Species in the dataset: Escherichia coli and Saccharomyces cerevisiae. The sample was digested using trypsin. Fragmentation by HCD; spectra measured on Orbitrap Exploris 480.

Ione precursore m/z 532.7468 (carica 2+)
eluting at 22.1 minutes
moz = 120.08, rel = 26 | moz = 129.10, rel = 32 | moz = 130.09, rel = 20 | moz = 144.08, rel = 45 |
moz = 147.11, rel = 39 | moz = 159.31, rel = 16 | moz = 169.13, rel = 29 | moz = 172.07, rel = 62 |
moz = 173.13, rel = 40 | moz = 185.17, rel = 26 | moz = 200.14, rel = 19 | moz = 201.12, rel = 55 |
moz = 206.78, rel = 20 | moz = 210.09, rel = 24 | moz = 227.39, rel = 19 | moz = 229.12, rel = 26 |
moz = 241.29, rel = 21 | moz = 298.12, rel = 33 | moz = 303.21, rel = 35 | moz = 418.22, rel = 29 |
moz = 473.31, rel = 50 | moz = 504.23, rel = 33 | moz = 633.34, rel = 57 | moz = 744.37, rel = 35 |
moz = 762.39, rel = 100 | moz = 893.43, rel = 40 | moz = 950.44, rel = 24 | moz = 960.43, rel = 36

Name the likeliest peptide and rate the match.
NGMEC(cam)GIGVK (secure, 99%)

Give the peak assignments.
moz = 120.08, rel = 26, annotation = ? | moz = 129.10, rel = 32, annotation = y1-18 | moz = 130.09, rel = 20, annotation = y1-17 | moz = 144.08, rel = 45, annotation = a2 |
moz = 147.11, rel = 39, annotation = y1 | moz = 159.31, rel = 16, annotation = ? | moz = 169.13, rel = 29, annotation = ? | moz = 172.07, rel = 62, annotation = b2 |
moz = 173.13, rel = 40, annotation = ? | moz = 185.17, rel = 26, annotation = ? | moz = 200.14, rel = 19, annotation = ? | moz = 201.12, rel = 55, annotation = ? |
moz = 206.78, rel = 20, annotation = ? | moz = 210.09, rel = 24, annotation = ? | moz = 227.39, rel = 19, annotation = ? | moz = 229.12, rel = 26, annotation = ? |
moz = 241.29, rel = 21, annotation = ? | moz = 298.12, rel = 33, annotation = ? | moz = 303.21, rel = 35, annotation = y3 | moz = 418.22, rel = 29, annotation = ? |
moz = 473.31, rel = 50, annotation = y5 | moz = 504.23, rel = 33, annotation = ? | moz = 633.34, rel = 57, annotation = y6 | moz = 744.37, rel = 35, annotation = y7-18 |
moz = 762.39, rel = 100, annotation = y7 | moz = 893.43, rel = 40, annotation = y8 | moz = 950.44, rel = 24, annotation = y9 | moz = 960.43, rel = 36, annotation = ?

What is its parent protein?
Translation initiation factor IF-2 (infB, P0A706, Escherichia coli), residues 857 to 866.